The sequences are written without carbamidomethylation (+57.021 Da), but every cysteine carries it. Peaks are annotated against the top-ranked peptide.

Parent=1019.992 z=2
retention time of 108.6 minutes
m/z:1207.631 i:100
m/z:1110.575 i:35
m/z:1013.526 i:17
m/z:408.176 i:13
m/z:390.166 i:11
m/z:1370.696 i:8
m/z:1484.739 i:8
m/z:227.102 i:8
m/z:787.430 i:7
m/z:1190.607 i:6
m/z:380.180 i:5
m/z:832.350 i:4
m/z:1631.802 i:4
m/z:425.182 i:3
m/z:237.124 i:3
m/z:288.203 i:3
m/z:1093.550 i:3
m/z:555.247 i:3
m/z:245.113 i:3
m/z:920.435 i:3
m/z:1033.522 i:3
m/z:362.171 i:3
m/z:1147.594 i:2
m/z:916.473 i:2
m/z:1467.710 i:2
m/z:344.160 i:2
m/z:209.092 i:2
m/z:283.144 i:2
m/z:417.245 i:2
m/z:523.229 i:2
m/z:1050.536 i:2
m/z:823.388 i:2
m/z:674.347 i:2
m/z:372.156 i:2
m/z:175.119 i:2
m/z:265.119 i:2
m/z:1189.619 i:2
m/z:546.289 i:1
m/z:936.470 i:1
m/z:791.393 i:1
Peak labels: 175.119 = y1, 288.203 = y2, 417.245 = y3, 546.289 = y4, 674.347 = y5, 787.430 = y6, 916.473 = y7, 1013.526 = y8, 1110.575 = y9, 1207.631 = y10, 1370.696 = y11, 1484.739 = y12, 1631.802 = y13, 245.113 = b2, 408.176 = b3, 555.247 = b4, 832.350 = b6, 1093.550 = y9-NH3, 1189.619 = y10-H2O, 1190.607 = y10-NH3, 1467.710 = y12-NH3, 227.102 = b2-H2O, 390.166 = b3-H2O, 380.180 = a3, 237.124 = internal-TY-CO, 265.119 = internal-TY, 425.182 = internal-YFN
Candidate: [Acetyl]-TTYFNYPPPELQEELR - confident, 99%
Molecular formula: C94H135N21O30
Calculated monoisotopic mass: 2037.9684 Da
Backbone bonds with an ion: 14 of 15
Measured neutral mass: 2037.969 Da
Order taken from the database: T1-T2

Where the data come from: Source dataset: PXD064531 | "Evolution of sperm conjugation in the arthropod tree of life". Sample conditions: organism: Cuerna striata; material: spermatostyles (pooled from several males); extract: SDS-PAGE gel slice, in-gel tryptic digest; fraction: gel slice 2. Protease used: trypsin. Source instrument: Orbitrap Fusion Lumos.